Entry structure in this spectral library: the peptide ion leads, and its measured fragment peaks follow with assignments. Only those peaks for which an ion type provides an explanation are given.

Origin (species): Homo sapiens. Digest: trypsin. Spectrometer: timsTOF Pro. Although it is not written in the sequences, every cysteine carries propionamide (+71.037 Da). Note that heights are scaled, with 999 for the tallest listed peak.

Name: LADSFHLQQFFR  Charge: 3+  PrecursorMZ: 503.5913
m/z=452.230; abundance=96; id=y(3)-NH3 | m/z=469.256; abundance=106; id=y(3) | m/z=487.196; abundance=184; id=internal-DSFH | m/z=488.263; abundance=402; id=y(7) 2+ | m/z=561.798; abundance=88; id=y(8) 2+
m/z=580.294; abundance=67; id=y(4)-NH3 | m/z=597.316; abundance=411; id=y(4) | m/z=605.311; abundance=147; id=y(9) 2+ | m/z=662.828; abundance=300; id=y(10) 2+ | m/z=671.317; abundance=147; id=b(6)
m/z=689.341; abundance=75; id=y(11)-H2O 2+ | m/z=725.376; abundance=894; id=y(5) | m/z=838.457; abundance=999; id=y(6) | m/z=958.496; abundance=69; id=y(7)-NH3 | m/z=975.512; abundance=464; id=y(7)
P(correct): 0.99

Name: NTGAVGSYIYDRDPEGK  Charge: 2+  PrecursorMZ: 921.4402
m/z=344.155; abundance=316; id=b(4) | m/z=430.231; abundance=999; id=y(4) | m/z=443.228; abundance=264; id=b(5) | m/z=483.219; abundance=433; id=b(6)-NH3 | m/z=545.252; abundance=304; id=y(5)
m/z=569.276; abundance=298; id=b(7)-H2O | m/z=662.823; abundance=248; id=y(11)-H2O 2+ | m/z=701.354; abundance=431; id=y(6) | m/z=749.866; abundance=331; id=y(13) 2+ | m/z=912.924; abundance=652; id=precursor-NH3 2+
m/z=979.448; abundance=252; id=y(8) | m/z=1092.529; abundance=381; id=y(9) | m/z=1255.607; abundance=476; id=y(10)
P(correct): 0.99

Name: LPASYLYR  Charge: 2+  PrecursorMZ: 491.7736
m/z=321.153; abundance=60; id=y(2)-NH3 | m/z=426.227; abundance=39; id=y(7)-H2O 2+ | m/z=434.246; abundance=53; id=y(3)-NH3 | m/z=614.327; abundance=180; id=y(4) | m/z=684.347; abundance=39; id=y(5)-NH3
m/z=701.363; abundance=710; id=y(5) | m/z=772.399; abundance=999; id=y(6) | m/z=869.448; abundance=391; id=y(7)
P(correct): 0.99

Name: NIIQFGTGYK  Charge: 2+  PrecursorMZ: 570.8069
m/z=341.220; abundance=50; id=b(3) | m/z=367.197; abundance=109; id=y(3) | m/z=468.245; abundance=45; id=y(4) | m/z=525.267; abundance=292; id=y(5) | m/z=656.340; abundance=49; id=b(6)-NH3
m/z=672.336; abundance=443; id=y(6) | m/z=782.378; abundance=133; id=y(7)-H2O | m/z=783.373; abundance=361; id=y(7)-NH3 | m/z=800.396; abundance=556; id=y(7) | m/z=913.479; abundance=999; id=y(8)
P(correct): 0.99